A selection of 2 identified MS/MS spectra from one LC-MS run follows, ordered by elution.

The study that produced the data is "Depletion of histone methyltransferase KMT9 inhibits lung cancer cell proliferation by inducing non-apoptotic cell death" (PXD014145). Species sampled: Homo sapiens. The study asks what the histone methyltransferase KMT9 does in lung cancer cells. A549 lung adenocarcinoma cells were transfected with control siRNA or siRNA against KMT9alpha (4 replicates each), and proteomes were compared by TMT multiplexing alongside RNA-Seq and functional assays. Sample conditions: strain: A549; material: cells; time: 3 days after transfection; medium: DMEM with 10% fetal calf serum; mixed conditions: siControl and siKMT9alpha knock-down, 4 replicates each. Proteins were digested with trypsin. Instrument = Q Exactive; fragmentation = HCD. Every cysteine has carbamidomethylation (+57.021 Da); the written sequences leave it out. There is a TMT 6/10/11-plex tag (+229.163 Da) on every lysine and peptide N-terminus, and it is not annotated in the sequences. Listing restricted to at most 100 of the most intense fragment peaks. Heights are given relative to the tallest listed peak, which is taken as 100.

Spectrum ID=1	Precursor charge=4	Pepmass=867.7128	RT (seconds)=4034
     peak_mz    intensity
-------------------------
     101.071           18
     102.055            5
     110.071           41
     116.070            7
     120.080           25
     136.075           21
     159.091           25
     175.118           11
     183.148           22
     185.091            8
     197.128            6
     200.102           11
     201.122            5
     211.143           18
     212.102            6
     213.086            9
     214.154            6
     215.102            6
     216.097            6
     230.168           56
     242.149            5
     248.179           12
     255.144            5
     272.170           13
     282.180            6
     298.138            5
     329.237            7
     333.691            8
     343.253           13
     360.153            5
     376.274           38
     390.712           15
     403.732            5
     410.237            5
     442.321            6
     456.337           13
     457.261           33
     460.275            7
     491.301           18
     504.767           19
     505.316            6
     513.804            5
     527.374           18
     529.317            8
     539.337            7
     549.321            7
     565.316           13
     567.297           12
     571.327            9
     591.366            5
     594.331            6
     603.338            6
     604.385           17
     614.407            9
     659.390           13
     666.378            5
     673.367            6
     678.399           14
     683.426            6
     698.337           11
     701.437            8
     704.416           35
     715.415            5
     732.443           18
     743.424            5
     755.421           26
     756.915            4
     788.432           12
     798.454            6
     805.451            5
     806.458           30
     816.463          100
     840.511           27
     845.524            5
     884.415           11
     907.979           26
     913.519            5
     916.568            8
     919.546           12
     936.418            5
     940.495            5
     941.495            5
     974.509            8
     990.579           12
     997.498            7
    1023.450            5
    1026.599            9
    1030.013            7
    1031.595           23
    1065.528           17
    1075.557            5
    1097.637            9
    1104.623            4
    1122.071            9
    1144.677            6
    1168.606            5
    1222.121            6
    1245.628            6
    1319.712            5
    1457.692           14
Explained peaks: 101.071 is Imm-Q, 102.055 is Imm-E, 110.071 is Imm-H, 136.075 is Imm-Y, 159.091 is Imm-W, 175.118 is y1, 230.168 is cleaved tag, 255.144 is y2-NH3, 272.170 is y2, 282.180 is internal-PLA, 343.253 is b1, 410.237 is internal-PLAQ, 456.337 is b2, 527.374 is b3, 567.297 is y5, 614.407 is b4, 673.367 is internal-AEDK, 683.426 is b5-H2O, 698.337 is y6, 701.437 is b5, 798.454 is b6-H2O, 816.463 is b6, 884.415 is y7, 907.979 is y13^2, 913.519 is b7, 997.498 is y8, 1026.599 is b8, 1030.013 is y15^2, 1065.528 is y16^2, 1097.637 is b9, 1122.071 is y17^2, 1457.692 is y12
Proposed peptide: LLASSDPLAQIAEDKPYAELWMGTHPR
Posterior probability: 0.99
Calculated mass: 3466.8325 Da
Backbone bonds with an ion: 20 of 26
Organism: Homo sapiens

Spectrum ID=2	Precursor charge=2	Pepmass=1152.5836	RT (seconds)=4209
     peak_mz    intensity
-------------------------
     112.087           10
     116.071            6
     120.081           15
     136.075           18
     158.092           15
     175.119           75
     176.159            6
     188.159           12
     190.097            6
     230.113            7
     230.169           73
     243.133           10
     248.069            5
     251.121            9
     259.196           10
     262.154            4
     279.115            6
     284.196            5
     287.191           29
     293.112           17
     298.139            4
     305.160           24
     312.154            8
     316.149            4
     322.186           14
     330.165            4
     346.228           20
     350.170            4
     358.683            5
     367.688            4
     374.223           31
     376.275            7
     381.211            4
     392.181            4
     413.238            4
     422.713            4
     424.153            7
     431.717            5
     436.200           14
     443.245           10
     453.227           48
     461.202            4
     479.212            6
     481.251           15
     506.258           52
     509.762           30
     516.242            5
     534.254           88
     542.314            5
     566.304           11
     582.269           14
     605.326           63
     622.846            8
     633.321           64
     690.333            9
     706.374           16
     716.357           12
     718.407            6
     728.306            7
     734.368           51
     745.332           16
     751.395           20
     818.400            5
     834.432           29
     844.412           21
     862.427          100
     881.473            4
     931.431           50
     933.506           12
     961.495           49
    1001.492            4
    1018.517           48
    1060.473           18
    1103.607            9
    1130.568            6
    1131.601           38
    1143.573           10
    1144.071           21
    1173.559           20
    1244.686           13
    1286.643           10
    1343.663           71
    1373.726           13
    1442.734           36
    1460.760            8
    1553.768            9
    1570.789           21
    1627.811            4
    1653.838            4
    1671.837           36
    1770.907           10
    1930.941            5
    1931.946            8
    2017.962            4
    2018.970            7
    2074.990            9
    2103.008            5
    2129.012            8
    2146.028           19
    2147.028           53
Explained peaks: 112.087 is Imm-R-NH3, 120.081 is Imm-F, 136.075 is Imm-Y, 158.092 is y1-NH3, 175.119 is y1, 230.113 is internal-TQ, 230.169 is cleaved tag, 243.133 is internal-LE, 248.069 is internal-SC, 251.121 is internal-MF-CO, 259.196 is a1, 279.115 is internal-MF, 284.196 is internal-GLL, 287.191 is b1, 293.112 is internal-YE, 298.139 is internal-ESV-H2O, 305.160 is y2-NH3, 312.154 is internal-LES-H2O, 316.149 is internal-ESV, 322.186 is y2, 330.165 is internal-LES, 346.228 is a2, 350.170 is internal-SVY, 374.223 is b2, 392.181 is internal-VYE, 413.238 is internal-GLLE, 424.153 is internal-YEM, 436.200 is y3-NH3, 453.227 is y3, 479.212 is internal-ESVY, 506.258 is a3, 516.242 is b3-H2O, 534.254 is b3, 582.269 is y4, 605.326 is a4, 633.321 is b4, 706.374 is a5, 716.357 is b5-H2O, 728.306 is y5-NH3, 734.368 is b5, 745.332 is y5, 834.432 is a6, 862.427 is b6, 931.431 is y7, 933.506 is a7, 961.495 is b7, 1001.492 is b8-NH3, 1018.517 is b8, 1060.473 is y8, 1103.607 is a9, 1131.601 is b9, 1143.573 is parent-H2O^2, 1144.071 is parent-NH3^2, 1173.559 is y9, 1244.686 is b10, 1286.643 is y10, 1343.663 is y11, 1373.726 is b11, 1442.734 is y12, 1460.760 is b12, 1553.768 is y13-NH3, 1570.789 is y13, 1653.838 is y14-H2O, 1671.837 is y14, 1770.907 is y15, 1930.941 is y16, 1931.946 is y16 iso1, 2017.962 is y17, 2018.970 is y17 iso1
Proposed peptide: GSCVTQVGLLESVYEMFR
Posterior probability: 0.99
Calculated mass: 2303.1493 Da
Backbone bonds with an ion: 17 of 17
Organism: Homo sapiens